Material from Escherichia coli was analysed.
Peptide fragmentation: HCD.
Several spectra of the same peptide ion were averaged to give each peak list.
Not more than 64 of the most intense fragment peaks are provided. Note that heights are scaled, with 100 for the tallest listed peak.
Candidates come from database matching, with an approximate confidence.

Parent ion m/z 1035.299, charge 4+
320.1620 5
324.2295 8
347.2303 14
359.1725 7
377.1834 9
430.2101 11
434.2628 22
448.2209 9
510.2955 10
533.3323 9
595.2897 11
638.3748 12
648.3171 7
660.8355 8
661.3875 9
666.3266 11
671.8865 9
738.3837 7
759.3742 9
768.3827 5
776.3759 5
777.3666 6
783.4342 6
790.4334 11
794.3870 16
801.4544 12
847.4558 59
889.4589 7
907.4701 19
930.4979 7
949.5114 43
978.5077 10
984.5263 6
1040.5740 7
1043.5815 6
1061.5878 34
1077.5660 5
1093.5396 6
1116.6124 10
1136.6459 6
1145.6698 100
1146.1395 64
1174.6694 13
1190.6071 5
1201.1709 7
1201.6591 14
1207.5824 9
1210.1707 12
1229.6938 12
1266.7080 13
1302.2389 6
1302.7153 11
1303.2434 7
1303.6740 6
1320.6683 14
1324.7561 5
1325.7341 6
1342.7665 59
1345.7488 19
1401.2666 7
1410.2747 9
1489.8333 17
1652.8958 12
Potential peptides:
* FQTAFAQLADNLQSALEPILADKYFPALLTGEQVSSLK (prob. 99%)
Chemical formula: C190H297N45O58
Calculated mass: 4137.1674 Da
Intensity explained: 61%
Protein: Cytidine deaminase (cdd, P0ABF6)
Taxon: Escherichia coli
Residues the ladder does not order: F1-T3, S14-A15, E17-I19, L20-K23, P26-A27, L29-T30, S36-K38
Marked peaks:
- y8, 847.46
- y13, 1342.77
- y10, 1061.59
- y4, 434.26
- b8, 907.47
- y25^2, 1345.75
- y14, 1489.83
- b7, 794.39
- y22-NH3^2, 1201.66
- y3, 347.23
- b12, 1320.67
- y23^2, 1266.71
- y11, 1174.67
- y22^2, 1210.17
- y15, 1652.90
- b5, 595.29
- b4-H2O, 430.21
- y7, 790.43
- b6, 666.33
- b9, 978.51
- int PILAD, 510.30
- b11, 1207.58
- b3, 377.18
- y13^2, 671.89
- y5, 533.33
- b4, 448.22
- y6, 661.39
- int PIL, 324.23
- y26-NH3^2, 1401.27
- y9-H2O, 930.50
- b3-H2O, 359.17
- b8-H2O, 889.46
- b6-H2O, 648.32
- y19^2, 1040.57
- b10, 1093.54
- y13-NH3, 1325.73
- b7-NH3, 777.37
- y10-H2O, 1043.58
- y21-H2O^2, 1136.65
- y13-H2O, 1324.76
- b7-H2O, 776.38
- int TAF, 320.16